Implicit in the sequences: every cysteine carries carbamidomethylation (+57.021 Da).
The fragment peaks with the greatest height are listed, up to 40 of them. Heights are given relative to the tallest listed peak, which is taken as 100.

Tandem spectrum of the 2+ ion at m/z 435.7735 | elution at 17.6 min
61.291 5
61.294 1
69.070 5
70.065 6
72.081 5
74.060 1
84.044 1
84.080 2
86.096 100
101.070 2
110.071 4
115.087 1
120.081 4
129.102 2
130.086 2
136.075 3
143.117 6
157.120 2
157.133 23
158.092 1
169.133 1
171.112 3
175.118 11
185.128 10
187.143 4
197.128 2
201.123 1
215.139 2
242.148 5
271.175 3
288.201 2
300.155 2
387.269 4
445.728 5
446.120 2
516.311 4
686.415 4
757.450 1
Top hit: unknown

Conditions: The peptides result from digestion with trypsin. Fragmentation by HCD; spectra measured on Q Exactive.